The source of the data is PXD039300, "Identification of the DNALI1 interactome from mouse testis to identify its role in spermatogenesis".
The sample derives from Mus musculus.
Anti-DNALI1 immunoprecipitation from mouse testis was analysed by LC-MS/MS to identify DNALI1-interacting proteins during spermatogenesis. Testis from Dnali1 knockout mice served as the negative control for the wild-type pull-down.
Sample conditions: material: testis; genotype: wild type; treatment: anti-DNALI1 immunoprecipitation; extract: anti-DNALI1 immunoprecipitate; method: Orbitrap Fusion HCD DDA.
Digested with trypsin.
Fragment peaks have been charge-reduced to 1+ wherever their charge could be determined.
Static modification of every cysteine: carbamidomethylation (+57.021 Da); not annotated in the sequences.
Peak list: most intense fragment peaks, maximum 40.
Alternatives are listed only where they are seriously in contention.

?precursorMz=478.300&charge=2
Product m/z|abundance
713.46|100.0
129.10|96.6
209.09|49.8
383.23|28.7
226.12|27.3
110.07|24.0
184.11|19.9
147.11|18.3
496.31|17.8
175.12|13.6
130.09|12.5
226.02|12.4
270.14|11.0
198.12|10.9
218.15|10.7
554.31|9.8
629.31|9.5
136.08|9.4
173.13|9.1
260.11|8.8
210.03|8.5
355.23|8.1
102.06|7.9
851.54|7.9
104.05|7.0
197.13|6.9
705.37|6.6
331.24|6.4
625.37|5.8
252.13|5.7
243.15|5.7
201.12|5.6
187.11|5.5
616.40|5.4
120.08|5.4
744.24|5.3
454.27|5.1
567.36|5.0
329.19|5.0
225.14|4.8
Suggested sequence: NKPTALIAK (very high)
Modifications: none; Formula: C43H78N12O12; Theoretical neutral mass: 954.5862 Da; Species: Mus musculus; Neutral mass: 954.585 Da; Order not shown by the fragments: N1-K2, T4-L6
Peak annotations:
y1	147.11
y2	218.15
y3	331.24
y6	616.40
y7	713.46
b2	243.15
b6	625.37
y1-H2O	129.10
y1-NH3	130.09
y2-NH3	201.12
b2-H2O	225.14
b2-NH3	226.12
internal-PTA	270.14
internal-PTAL	383.23
internal-PTALI	496.31